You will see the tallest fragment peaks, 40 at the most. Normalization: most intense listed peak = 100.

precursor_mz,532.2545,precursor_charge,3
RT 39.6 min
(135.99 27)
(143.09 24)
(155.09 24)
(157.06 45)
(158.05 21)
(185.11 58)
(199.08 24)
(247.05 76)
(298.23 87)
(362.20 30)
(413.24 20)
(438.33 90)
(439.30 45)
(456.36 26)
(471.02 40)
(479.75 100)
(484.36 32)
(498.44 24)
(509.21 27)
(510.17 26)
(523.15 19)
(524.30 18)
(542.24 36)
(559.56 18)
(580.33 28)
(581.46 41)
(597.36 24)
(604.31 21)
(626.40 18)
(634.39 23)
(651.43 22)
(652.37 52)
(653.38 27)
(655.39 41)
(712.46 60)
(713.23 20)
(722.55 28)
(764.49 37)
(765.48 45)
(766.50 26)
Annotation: 185.11 is y1 +R[Label:13C(6)15N(4)] | 298.23 is y2 +L | 413.24 is y3 +D | 542.24 is y4 +E | 655.39 is y5 +L | 471.02 is b9²⁺ | 604.31 is b6-H2O | 523.15 is y9²⁺ or a5
Proposed sequence: EQHGVAASC[Carbamidomethyl]LEDLR[Label:13C(6)15N(4)]
Posterior probability: 0.90
Calculated monoisotopic mass: 1593.7445 Da | Precursor mass error: -1.8 ppm | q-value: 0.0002 | Protein's organism: Homo sapiens | Precursor neutral mass: 1593.742 Da | Stretches of unproven order: E1-C9

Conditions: Species sampled: Homo sapiens. SILAC-labelled HEK293 Flp-In T-REx cells, siRNA knockdown for 72 h, equal lysate amounts mixed, urea lysis, reduction/alkylation, tryptic in-solution digestion; Vanquish Neo UHPLC coupled to Orbitrap Ascend Tribrid. Conditions of this sample: strain: HEK293 Flp-In T-REx; material: whole cell lysate; medium: SILAC DMEM high glucose with 10% dialyzed FBS; time: 72 h after siRNA transfection; silac mix: TRABD siRNA versus non-targeting siRNA. The protease here was trypsin. Fragmentation was carried out by HCD, with Orbitrap Ascend as the instrument. Fragment masses are of low resolution, good to about 0.5 m/z.